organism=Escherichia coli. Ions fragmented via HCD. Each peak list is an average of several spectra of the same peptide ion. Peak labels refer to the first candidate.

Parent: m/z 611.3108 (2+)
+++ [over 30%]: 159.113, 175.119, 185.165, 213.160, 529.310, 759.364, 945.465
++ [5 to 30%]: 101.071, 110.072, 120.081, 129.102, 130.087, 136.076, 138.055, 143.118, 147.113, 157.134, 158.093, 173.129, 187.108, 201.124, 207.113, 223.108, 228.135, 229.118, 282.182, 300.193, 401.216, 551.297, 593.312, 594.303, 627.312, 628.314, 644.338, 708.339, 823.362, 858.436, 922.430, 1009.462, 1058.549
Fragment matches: 175.119 -> y1+ +R | 593.312 -> y5+ | 708.339 -> y6+ +D | 823.362 -> y7+ +D | 922.430 -> y8+ +V | 1009.462 -> y9+ +S | 213.160 -> b2+ +VL | 300.193 -> b3+ +S | 158.093 -> y1-NH3+ | 529.310 -> y5-CH4SO+ | 644.338 -> y6-CH4SO+ | 759.364 -> y7-CH4SO+ | 858.436 -> y8-CH4SO+ | 945.465 -> y9-CH4SO+ | 1058.549 -> y10-CH4SO+ | 282.182 -> b3-H2O+ | 185.165 -> a2+
Top candidate: VLSVDDSALM[Oxidation]R [near certain]
Elemental formula: C50H88N14O19S
Calculated mass: 1220.6071 Da
Intensity explained: 60%
Backbone bonds with an ion: 6 of 10
Protein's organism: Escherichia coli